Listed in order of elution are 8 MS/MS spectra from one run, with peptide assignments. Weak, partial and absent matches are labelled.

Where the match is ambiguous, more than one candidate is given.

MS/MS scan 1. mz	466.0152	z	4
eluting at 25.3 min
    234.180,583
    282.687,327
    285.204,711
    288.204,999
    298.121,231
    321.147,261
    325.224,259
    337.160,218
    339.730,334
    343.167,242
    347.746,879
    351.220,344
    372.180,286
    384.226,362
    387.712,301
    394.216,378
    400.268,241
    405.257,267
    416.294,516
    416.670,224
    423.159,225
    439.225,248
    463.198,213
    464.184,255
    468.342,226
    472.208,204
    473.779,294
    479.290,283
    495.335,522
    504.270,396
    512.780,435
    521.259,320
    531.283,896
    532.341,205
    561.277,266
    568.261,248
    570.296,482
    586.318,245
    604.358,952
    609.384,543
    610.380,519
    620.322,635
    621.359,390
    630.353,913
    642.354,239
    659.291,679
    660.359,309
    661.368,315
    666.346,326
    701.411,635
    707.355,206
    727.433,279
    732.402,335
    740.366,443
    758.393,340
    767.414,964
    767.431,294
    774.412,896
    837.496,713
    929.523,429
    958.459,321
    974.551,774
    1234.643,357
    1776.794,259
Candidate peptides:
1) RKPLNIDHLNEDK(+27.99)LK 85%
Elemental formula: C81H137N25O25
Monoisotopic mass: 1860.0217 Da
Precursor error: +5.3 ppm
Intensity explained: 27%
Neutral mass: 1860.032 Da
Interpreted peaks:
* 285.204 = b2
* 416.294 = y3
* 472.208 = LNED internal
* 495.335 = b4
* 504.270 = y8-NH3 2+
* 512.780 = y8 2+
* 561.277 = y9-H2O 2+
* 570.296 = y9 2+
* 609.384 = b5
* 642.354 = y5-H2O
* 660.359 = y5
* 774.412 = y6
* 837.496 = b7
* 974.551 = b8
* 1234.643 = y10-H2O

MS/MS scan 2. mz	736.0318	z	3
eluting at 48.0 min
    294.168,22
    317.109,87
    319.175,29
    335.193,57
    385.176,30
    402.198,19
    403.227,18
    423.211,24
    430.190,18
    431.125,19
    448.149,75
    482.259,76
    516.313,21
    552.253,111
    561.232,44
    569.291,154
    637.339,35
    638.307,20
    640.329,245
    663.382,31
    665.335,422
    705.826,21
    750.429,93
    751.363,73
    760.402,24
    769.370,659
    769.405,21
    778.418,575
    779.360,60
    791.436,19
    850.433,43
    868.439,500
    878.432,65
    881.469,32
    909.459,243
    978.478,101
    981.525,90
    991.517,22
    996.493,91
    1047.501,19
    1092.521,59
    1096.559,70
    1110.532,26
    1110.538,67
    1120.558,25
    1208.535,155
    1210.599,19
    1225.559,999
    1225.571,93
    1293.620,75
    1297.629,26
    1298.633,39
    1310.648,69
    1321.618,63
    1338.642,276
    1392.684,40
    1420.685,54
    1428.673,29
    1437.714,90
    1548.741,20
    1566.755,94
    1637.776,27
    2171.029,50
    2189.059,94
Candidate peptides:
1) M(+15.99)HQKIDVIDEERYD(+14.02)LGSK 10%
2) M(+15.99)HQKIDVIDE(+14.02)ERYDLGSK 10%
3) M(+15.99)HQKIDVIDEE(+14.02)RYDLGSK 10%
4) M(+15.99)HQKIDVIDEER(+14.02)YDLGSK 5%
Localization is not certain.
Neutral mass: 2205.074 Da
Interpreted peaks (top candidate):
* 482.259 = b8-H2O 2+
* 751.363 = b6-H2O
* 769.370 = b6
* 850.433 = b7-H2O
* 868.439 = b7
* 978.478 = b16-NH3 2+
* 981.525 = b8
* 1092.521 = y9-H2O
* 1096.559 = b9
* 1110.538 = y9
* 1208.535 = y10-NH3
* 1225.571 = b10
* 1321.618 = y11-NH3
* 1338.642 = y11
* 1420.685 = y12-NH3
* 1437.714 = y12

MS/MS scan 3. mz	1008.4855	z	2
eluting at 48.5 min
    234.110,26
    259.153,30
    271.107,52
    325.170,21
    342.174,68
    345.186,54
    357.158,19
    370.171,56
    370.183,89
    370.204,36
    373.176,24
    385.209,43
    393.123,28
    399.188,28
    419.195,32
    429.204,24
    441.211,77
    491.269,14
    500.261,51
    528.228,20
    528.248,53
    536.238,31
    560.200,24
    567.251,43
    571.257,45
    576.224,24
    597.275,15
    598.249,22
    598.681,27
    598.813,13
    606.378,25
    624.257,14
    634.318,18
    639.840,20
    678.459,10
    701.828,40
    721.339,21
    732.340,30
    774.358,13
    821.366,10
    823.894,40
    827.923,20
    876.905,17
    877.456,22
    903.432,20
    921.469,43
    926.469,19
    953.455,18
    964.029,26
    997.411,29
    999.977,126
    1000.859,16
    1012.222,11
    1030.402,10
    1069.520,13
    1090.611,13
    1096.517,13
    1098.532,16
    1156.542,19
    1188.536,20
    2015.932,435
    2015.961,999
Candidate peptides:
1) (+27.99)-QGGVASGFQHVVTNDMNVK 40%
Neutral mass: 2014.956 Da
Interpreted peaks:
* 271.107 = b3
* 370.171 = b4
* 441.211 = b5
* 491.269 = y4
* 528.248 = b6
* 567.251 = b7-H2O
* 634.318 = y11-NH3 2+
* 732.340 = b8
* 821.366 = y7
* 823.894 = y15 2+
* 876.905 = b17-H2O 2+
* 903.432 = y8-NH3
* 921.469 = y18-H2O 2+
* 999.977 = precursor-NH3 2+
* 1096.517 = b11
* 2015.961 = precursor

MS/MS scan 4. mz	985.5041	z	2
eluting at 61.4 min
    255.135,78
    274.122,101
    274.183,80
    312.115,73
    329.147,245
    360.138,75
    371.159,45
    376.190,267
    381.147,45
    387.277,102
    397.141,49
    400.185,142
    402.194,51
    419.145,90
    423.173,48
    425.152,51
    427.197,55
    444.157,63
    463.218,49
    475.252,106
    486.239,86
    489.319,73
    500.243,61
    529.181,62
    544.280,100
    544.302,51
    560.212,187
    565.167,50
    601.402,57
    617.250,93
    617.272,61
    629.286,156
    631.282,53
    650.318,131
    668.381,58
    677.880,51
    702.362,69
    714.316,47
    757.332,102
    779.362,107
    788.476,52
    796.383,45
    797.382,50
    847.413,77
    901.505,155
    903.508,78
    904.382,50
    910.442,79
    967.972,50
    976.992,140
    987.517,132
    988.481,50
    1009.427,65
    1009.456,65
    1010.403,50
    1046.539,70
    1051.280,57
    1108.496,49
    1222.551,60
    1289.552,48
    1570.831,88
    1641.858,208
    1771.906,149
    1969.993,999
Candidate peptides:
1) AQEAC(+57.02)GPLEIDNALTVVR(+14.02) 20%
2) AQEAC(+57.02)GPLEID(+14.02)NALTVVR 15%
Localization is not certain.
Neutral mass: 1968.994 Da
Interpreted peaks (top candidate):
* 312.115 = b3-NH3
* 329.147 = b3
* 387.277 = y3
* 400.185 = b4
* 560.212 = b5
* 601.402 = y5
* 668.381 = y12-H2O 2+
* 901.505 = y8
* 976.992 = precursor-NH3 2+
* 1570.831 = y14
* 1641.858 = y15
* 1969.993 = precursor

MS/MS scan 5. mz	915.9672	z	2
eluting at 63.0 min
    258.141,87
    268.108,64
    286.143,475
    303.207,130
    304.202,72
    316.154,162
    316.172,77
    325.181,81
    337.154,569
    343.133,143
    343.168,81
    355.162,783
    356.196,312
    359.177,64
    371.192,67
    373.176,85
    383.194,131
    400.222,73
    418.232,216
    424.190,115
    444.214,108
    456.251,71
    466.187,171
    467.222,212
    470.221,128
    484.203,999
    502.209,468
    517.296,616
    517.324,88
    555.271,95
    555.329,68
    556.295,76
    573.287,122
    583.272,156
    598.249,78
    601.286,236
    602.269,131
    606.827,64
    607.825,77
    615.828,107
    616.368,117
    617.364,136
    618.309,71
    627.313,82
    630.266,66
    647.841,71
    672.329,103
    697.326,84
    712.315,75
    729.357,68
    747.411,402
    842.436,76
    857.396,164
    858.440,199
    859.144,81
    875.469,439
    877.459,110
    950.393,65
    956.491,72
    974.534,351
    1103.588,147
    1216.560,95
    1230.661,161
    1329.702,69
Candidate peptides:
1) (+27.99)-LGSSEVQQVQMVVDGVK 90%
Elemental formula: C77H131N21O28S
Monoisotopic mass: 1829.9193 Da
Precursor error: +0.3 ppm
Intensity explained: 65%
Neutral mass: 1829.920 Da
Interpreted peaks:
* 258.141 = a3
* 286.143 = b3
* 303.207 = y3
* 316.154 = SEV internal
* 355.162 = b4-H2O
* 356.196 = VQQ internal
* 359.177 = VQM internal
* 371.192 = VVDG internal
* 373.176 = b4
* 400.222 = y4-H2O
* 418.232 = y4
* 444.214 = SEVQ internal
* 484.203 = b5-H2O
* 502.209 = b5
* 517.296 = y5
* 573.287 = a6
* 583.272 = b6-H2O
* 601.286 = b6
* 606.827 = y11-H2O 2+
* 615.828 = y11 2+
* 616.368 = y6
* 712.315 = b7-NH3
* 747.411 = y7
* 857.396 = b8
* 858.440 = y8-NH3
* 875.469 = y8
* 974.534 = y9
* 1230.661 = y11
* 1329.702 = y12

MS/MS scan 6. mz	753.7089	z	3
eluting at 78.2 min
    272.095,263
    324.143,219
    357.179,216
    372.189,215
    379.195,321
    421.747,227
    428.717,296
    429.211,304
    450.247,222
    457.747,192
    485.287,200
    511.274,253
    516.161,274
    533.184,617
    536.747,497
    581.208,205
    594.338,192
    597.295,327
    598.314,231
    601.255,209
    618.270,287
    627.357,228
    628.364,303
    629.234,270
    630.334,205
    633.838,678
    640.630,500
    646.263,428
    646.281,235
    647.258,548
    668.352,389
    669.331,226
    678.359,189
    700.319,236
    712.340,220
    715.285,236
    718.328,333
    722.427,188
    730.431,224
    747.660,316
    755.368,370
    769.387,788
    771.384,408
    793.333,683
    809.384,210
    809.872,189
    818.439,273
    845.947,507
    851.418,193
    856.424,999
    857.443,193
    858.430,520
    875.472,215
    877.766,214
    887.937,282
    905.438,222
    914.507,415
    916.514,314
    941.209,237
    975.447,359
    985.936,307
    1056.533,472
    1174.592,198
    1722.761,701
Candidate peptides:
1) PSEANIFM(+15.99)SPISISTAFAMTK 85%
Elemental formula: C100H159N23O32S2
Monoisotopic mass: 2258.0963 Da
Precursor error: +3.8 ppm
Intensity explained: 20%
Neutral mass: 2258.105 Da
Interpreted peaks:
* 379.195 = y3
* 428.717 = y8 2+
* 597.295 = y5
* 633.838 = y12 2+
* 668.352 = y6
* 769.387 = y7
* 856.424 = y8
* 1056.533 = y10

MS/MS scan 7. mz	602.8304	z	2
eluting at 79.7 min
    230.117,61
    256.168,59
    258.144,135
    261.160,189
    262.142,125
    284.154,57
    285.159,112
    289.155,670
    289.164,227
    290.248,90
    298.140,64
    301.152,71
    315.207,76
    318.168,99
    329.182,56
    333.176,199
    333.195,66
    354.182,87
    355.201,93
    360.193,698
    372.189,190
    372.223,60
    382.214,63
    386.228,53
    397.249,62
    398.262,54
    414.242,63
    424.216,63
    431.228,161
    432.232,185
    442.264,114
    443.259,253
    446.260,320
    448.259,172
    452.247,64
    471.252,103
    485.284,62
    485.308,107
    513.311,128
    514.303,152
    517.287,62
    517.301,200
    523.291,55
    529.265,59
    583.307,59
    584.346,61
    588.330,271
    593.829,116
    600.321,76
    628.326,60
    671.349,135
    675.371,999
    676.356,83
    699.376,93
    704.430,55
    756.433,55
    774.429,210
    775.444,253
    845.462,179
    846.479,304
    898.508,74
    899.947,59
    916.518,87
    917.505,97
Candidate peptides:
1) (+27.99)-FLAAVSAALADK 90%
Elemental formula: C55H89N13O17
Monoisotopic mass: 1203.6499 Da
Precursor error: -3.1 ppm
Intensity explained: 51%
Neutral mass: 1203.646 Da
Interpreted peaks:
* 258.144 = AVS internal
* 261.160 = a2
* 262.142 = y2
* 289.155 = b2
* 329.182 = y7-H2O 2+
* 333.176 = y3
* 360.193 = b3
* 414.242 = y9-H2O 2+
* 431.228 = b4
* 446.260 = y4
* 517.301 = y5
* 588.330 = y6
* 593.829 = precursor-H2O 2+
* 675.371 = y7
* 756.433 = y8-H2O
* 774.429 = y8
* 845.462 = y9
* 898.508 = y10-H2O
* 916.518 = y10

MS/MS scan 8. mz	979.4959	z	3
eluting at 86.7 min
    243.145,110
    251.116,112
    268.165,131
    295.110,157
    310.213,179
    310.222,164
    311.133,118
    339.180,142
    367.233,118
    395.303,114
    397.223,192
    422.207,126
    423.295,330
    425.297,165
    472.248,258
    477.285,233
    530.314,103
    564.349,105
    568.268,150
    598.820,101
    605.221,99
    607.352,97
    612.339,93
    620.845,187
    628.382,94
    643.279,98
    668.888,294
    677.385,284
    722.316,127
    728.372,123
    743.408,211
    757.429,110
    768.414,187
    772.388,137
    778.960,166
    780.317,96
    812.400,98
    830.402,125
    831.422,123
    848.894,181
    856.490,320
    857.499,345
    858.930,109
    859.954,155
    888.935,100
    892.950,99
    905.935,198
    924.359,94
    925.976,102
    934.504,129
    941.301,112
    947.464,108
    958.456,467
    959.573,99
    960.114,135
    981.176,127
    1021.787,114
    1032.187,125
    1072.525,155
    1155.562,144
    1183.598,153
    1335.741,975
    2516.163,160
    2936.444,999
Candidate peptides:
1) VPLIGFTGAPWTLMAYMIE(+14.02)GGGSTTHSK 30%
Neutral mass: 2935.466 Da
Interpreted peaks:
* 310.213 = b3
* 395.303 = a4
* 423.295 = b4
* 472.248 = y4
* 848.894 = y16 2+
* 856.490 = b9
* 857.499 = b9 13C
* 1155.562 = y22 2+
* 1335.741 = b13-H2O
* 2936.444 = precursor

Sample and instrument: Cleavage enzyme: trypsin. Mass spectrometer: timsTOF Pro.